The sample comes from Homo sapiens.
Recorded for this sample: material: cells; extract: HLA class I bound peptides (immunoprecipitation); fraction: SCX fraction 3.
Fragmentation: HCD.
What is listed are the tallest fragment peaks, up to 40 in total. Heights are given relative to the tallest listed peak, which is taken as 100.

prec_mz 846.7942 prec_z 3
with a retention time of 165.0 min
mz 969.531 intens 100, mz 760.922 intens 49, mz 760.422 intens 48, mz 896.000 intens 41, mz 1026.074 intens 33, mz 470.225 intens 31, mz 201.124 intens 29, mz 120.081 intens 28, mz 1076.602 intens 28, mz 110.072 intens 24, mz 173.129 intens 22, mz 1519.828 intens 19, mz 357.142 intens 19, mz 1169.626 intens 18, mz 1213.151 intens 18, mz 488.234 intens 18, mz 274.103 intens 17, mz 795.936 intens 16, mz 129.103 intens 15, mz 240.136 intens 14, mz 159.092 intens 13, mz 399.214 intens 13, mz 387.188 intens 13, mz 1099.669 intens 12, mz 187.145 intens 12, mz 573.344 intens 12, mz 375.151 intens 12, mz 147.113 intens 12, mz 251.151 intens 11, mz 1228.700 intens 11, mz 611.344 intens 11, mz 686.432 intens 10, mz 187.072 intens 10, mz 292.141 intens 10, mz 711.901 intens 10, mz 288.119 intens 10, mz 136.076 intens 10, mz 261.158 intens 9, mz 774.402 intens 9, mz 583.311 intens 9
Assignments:
y19^2+	969.531
y15^2+ 13C	760.922
y15^2+	760.422
y18^2+	896.000
y20^2+	1026.074
b5-H2O	470.225
b2	201.124
F immonium	120.081
y21^2+	1076.602
H immonium	110.072
a2	173.129
y15	1519.828
y23^2+	1169.626
y24^2+	1213.151
b5	488.234
internal SGE	274.103
y16^2+	795.936
b3-H2O	240.136
b4	387.188
y5	573.344
internal SGET	375.151
internal GE	187.072
y14^2+	711.901
internal GET	288.119
internal IF	261.158
b6-H2O	583.311
ID: ISGETIFVTAPHEATAGIIGVNRKG, probability 90%
Modified residues: none | Calculated mass: 2537.3602 Da | Bond coverage: 10 of 24 | Species: Homo sapiens | Order taken from the database: G3-E4, V8-T9, H12-G20, V21-G25